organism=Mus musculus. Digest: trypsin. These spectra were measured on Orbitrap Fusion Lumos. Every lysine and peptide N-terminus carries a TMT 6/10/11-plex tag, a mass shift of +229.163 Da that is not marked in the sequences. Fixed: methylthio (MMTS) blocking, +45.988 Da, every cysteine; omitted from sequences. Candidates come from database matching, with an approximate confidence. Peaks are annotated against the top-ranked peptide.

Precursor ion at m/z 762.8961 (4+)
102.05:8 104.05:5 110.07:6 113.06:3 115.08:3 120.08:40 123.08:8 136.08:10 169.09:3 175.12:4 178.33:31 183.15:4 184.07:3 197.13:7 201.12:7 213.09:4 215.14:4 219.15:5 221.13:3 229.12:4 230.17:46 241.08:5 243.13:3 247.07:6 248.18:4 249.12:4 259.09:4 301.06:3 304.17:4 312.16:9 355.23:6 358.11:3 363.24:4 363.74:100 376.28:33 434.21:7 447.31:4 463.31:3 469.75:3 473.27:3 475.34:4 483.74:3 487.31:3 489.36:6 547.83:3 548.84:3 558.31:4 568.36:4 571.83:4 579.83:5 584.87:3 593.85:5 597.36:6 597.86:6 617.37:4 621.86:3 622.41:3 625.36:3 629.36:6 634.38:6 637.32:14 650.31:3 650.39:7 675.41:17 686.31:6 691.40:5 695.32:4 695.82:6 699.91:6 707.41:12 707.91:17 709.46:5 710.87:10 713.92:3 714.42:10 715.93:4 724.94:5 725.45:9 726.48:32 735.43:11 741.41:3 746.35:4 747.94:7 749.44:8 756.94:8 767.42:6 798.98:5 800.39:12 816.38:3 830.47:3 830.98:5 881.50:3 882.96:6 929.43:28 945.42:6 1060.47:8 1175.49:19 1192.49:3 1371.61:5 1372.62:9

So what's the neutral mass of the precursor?
3047.555 Da = 4 × (m/z − 1.00728).

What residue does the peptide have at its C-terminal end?
It is lysine (K).

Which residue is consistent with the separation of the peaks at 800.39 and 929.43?
Measured gap 129.04 versus residue mass 129.04: a match to glutamate (E).

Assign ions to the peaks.
  376.28 y1
  726.48 y4
  363.74 y4++
  579.83 y8++
  629.36 y9++
  707.41 y11++
  756.94 y12++
  830.47 y13++
  625.36 y15+++
  637.32 b3
  800.39 b4
  929.43 b5
  1060.47 b6
  1175.49 b7
  709.46 y4-NH3
  355.23 y4-NH3++
  547.83 y8-CH4SO++
  597.36 y9-CH4SO++
  675.41 y11-CH4SO++
  724.94 y12-CH4SO++
  747.94 y12-H2O++
  1371.61 b9-H2O
  197.13 LT-H2O internal
  201.12 DL-CO internal
  213.09 DP internal
  215.14 LT internal
  221.13 TF-CO internal
  229.12 DL internal
  247.07 MD internal
  249.12 TF internal
  304.17 FVG internal
  102.05 Imm-E
  104.05 Imm-M
  120.08 Imm-F
  136.08 Imm-Y
  230.17 tag ion
  597.86 y9-CH4SO++ isotope
  707.91 y11++ isotope
  830.98 y13++ isotope

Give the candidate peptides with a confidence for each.
1. FMEYEMDLTFVGVVGM[+15.9949]LDPPRK - almost certain, 99%

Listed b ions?
b3, b4, b5, b6 and b7.

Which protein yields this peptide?
Sarcoplasmic/endoplasmic reticulum calcium ATPase 1 (Atp2a1, Q8R429), residues 584 to 605.